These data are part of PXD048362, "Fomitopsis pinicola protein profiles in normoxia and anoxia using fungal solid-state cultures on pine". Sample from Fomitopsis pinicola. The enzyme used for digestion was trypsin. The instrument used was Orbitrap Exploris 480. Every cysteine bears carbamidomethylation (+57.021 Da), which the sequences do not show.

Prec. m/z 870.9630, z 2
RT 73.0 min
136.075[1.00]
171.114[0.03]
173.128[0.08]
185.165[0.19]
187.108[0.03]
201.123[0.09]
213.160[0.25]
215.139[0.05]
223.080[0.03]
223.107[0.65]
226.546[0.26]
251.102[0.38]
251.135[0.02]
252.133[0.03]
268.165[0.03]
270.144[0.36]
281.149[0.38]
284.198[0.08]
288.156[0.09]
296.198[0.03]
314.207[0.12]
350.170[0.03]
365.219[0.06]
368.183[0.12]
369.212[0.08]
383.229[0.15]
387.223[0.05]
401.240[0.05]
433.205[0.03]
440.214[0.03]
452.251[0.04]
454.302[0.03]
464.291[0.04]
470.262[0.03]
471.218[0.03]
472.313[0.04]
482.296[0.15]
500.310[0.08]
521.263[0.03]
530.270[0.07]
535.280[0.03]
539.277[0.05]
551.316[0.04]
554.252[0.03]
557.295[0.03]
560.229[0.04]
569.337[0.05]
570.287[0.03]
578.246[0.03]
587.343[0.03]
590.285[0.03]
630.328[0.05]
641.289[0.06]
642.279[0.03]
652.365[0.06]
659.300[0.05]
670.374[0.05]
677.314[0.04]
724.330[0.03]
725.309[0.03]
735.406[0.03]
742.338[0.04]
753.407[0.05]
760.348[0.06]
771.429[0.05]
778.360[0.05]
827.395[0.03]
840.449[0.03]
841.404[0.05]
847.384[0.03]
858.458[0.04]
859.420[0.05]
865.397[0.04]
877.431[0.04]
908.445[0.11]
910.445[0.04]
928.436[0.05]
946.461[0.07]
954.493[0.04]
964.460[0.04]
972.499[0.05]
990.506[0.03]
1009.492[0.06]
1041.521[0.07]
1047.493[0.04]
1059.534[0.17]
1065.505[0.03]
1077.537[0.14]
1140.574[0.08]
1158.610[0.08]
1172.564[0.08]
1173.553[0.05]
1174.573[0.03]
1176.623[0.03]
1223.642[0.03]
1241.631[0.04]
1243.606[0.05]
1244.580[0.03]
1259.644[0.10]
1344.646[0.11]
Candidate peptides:
- GILITAYTPTGYDTVR (0.90)
Theoretical neutral mass: 1739.9094 Da
Mass error: +1.2 ppm
Share of listed intensity explained: 18%
Protein: NADP-dependent oxidoreductase domain-containing protein (FOMPIDRAFT_86917, S8EHC8)
Location: 203-218
Identified fragments:
- imm(Y), 136.075
- y8, 908.445
- y12, 1344.646
- y10, 1172.564
- b3, 284.198
- y9, 1009.492
- y11, 1243.606
- b2, 171.114